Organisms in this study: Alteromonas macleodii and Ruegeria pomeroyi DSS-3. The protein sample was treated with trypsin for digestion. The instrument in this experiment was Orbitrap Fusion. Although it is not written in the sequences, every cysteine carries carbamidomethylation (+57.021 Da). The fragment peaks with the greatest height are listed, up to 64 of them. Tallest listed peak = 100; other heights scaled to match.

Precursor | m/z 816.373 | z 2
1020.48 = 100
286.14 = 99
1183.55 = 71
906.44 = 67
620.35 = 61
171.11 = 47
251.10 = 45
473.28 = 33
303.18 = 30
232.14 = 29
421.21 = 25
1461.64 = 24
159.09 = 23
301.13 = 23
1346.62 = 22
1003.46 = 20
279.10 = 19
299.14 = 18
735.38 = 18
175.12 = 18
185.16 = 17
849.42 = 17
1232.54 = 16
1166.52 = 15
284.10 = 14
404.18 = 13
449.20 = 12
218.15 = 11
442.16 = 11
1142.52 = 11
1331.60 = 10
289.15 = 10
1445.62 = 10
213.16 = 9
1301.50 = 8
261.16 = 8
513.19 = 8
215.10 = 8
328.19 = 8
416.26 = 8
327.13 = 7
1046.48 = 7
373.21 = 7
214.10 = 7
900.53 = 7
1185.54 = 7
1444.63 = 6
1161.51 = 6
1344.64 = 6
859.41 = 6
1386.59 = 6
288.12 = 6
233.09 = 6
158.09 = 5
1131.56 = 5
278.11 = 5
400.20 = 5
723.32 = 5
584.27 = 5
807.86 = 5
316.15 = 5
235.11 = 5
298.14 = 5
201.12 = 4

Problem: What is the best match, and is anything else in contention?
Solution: AVDYYNGNDFGLAGR
ID confidence: 99%
Not ruled out: none

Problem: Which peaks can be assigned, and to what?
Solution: 158.09 -> y1-NH3, 171.11 -> b2, 175.12 -> y1, 232.14 -> y2, 251.10 -> int(DY-CO), 278.11 -> int(YN), 279.10 -> int(DY), 286.14 -> b3, 299.14 -> int(YY-CO), 303.18 -> y3, 327.13 -> int(YY), 416.26 -> y4, 421.21 -> a4, 442.16 -> int(DYY), 449.20 -> b4, 473.28 -> y5, 620.35 -> y6, 735.38 -> y7, 807.86 -> prec-NH3 2+, 849.42 -> y8, 906.44 -> y9, 1003.46 -> y10-NH3, 1020.48 -> y10, 1166.52 -> y11-NH3, 1183.55 -> y11, 1346.62 -> y12, 1461.64 -> y13

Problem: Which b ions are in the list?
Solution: b2, b3 and b4.